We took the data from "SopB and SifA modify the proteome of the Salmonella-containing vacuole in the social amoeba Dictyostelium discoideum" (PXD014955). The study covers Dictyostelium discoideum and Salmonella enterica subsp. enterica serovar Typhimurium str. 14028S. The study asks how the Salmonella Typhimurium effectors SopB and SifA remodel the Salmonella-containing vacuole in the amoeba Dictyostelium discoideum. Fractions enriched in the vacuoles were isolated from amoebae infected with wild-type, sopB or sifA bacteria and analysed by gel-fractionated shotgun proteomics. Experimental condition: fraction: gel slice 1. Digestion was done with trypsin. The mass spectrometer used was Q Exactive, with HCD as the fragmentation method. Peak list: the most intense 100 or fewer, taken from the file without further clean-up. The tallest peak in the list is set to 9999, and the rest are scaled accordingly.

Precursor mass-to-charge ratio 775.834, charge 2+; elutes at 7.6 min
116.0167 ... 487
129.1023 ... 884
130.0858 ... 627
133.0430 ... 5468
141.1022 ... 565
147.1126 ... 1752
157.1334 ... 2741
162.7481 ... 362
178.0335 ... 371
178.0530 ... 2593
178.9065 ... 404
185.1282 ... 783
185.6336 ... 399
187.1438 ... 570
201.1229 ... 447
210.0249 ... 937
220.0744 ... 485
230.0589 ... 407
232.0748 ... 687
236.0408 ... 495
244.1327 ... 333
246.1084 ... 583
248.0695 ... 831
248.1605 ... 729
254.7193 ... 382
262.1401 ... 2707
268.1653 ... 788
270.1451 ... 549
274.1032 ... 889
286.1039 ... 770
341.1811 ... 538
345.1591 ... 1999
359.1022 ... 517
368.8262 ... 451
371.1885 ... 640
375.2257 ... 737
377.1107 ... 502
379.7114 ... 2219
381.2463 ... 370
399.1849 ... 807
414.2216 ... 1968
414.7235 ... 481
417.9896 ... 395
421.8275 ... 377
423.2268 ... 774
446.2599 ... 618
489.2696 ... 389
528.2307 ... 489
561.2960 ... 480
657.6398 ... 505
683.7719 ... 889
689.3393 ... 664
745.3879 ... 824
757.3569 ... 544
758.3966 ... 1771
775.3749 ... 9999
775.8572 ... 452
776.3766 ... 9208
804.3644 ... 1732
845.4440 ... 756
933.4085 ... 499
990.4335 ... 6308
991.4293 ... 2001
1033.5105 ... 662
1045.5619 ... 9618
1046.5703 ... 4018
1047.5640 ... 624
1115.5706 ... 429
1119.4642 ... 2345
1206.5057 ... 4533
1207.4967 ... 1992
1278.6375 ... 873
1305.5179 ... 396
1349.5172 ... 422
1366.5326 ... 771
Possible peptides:
* LAC[+57.0215]SEGEDQDAIDK - 99%
Theoretical neutral mass: 1549.6566 Da; Intensity explained: 38%; Cleavages seen: 12 of 13; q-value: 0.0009; Neutral mass: 1549.653 Da; Residues whose order the peaks leave open: L1-A2
Peak annotations: 129.1023 [y1-H2O], 130.0858 [y1-NH3], 133.0430 [imm(C(cam))], 147.1126 [y1], 157.1334 [a2], 185.1282 [b2], 244.1327 [y2-H2O], 262.1401 [y2], 274.1032 [int SEG], 345.1591 [b3], 359.1022 [int C[+57.0215]SE-H2O], 375.2257 [y3], 377.1107 [int C[+57.0215]SE], 446.2599 [y4], 561.2960 [y5], 683.7719 [y12²⁺], 689.3393 [y6], 804.3644 [y7], 933.4085 [y8], 990.4335 [y9], 991.4293 [y9 isotope], 1119.4642 [y10], 1206.5057 [y11], 1349.5172 [y12-NH3], 1366.5326 [y12]